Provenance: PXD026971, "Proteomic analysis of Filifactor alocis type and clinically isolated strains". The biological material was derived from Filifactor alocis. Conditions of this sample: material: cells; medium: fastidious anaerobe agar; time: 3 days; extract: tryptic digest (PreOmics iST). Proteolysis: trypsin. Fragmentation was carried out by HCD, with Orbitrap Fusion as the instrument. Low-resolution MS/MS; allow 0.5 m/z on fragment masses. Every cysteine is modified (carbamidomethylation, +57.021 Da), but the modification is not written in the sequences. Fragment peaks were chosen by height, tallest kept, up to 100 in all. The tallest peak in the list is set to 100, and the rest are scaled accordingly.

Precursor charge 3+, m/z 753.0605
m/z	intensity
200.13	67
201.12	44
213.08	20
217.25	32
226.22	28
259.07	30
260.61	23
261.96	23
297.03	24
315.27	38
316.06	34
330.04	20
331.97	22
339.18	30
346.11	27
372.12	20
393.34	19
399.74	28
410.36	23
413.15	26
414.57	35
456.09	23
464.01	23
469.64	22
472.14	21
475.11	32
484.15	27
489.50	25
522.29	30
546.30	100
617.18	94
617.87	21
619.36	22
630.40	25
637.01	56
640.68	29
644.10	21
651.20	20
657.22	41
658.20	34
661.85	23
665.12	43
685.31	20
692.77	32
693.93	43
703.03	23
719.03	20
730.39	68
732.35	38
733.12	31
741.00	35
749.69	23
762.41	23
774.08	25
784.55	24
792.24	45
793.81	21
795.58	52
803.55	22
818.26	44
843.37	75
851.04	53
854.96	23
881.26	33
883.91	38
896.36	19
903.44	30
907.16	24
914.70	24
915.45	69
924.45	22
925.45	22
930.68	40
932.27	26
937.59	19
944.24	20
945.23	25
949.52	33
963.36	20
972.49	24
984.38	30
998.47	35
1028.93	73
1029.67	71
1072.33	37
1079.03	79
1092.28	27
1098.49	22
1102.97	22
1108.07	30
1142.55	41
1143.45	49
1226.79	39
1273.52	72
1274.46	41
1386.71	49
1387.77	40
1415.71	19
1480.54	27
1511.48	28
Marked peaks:
y2 261.96
y3++ 200.13
y4 546.30
y5 617.18
y6 730.39
y7 843.37
y10 1142.55
y11 1273.52
y12 1386.71
y12++ 693.93
y14++ 793.81
y15++ 851.04
y16++ 915.45
y17++ 972.49
y18++ 1028.93
b3 315.27
b9 984.38
b18++ 998.47
y14-H2O++ 784.55
b3-H2O 297.03
y11 M+1 1274.46
y12 M+1 1387.77
Proposed sequence: VTNIEDAQLMIDALLAFHSR
Conf.: 0.99
Modified residues: none
Molecular formula: C99H161N27O31S
Precursor mass error: +1.1 ppm
Bonds covered: 14 of 19
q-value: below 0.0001
Source protein: Lipoprotein (HMPREF0389_00739, D6GPW6)
Residues the ladder does not order: V1-T2, A7-Q8, I11-A13, S19-R20